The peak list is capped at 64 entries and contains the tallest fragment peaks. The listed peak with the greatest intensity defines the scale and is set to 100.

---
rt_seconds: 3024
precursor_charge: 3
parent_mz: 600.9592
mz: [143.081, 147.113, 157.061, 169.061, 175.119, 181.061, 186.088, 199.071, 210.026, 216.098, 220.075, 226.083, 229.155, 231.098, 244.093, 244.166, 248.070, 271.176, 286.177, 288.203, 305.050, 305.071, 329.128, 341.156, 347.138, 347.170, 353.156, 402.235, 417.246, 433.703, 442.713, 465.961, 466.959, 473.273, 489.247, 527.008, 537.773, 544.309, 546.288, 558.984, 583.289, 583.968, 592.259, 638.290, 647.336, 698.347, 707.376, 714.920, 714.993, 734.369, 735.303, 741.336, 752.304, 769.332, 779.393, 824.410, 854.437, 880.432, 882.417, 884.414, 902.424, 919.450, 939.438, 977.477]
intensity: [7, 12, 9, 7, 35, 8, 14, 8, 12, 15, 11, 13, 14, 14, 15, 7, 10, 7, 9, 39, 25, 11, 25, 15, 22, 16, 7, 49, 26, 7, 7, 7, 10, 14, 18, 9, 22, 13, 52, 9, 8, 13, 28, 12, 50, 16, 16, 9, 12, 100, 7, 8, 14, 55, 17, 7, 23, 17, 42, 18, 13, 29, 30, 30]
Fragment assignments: 175.12 [y1]; 288.20 [y2]; 417.25 [y3]; 546.29 [y4]; 647.34 [y5]; 734.37 [y6]; 919.45 [y8]; 779.39 [y13++]; 244.09 [b2]; 638.29 [b5]; 769.33 [b6]; 882.42 [b7]; 939.44 [b8]; 271.18 [y2-NH3]; 902.42 [y8-NH3]; 226.08 [b2-H2O]; 752.30 [b6-NH3]; 216.10 [a2]; 741.34 [a6]; 186.09 [internal-GQ]; 231.10 [internal-TE]
Likeliest peptide: NEVH[+57.0215]TMLGQSTEEIR
P(correct): 70%
Alternative assignments: another sequence or form, 30%
Precursor neutral mass: 1799.856 Da

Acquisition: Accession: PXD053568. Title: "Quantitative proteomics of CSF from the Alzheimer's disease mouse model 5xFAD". Sample organism: Mus musculus. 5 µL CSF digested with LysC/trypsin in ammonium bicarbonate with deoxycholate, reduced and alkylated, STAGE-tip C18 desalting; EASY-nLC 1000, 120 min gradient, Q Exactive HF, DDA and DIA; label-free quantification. Experimental condition: material: cerebrospinal fluid. The digestion used trypsin. Instrument: Q Exactive HF, HCD.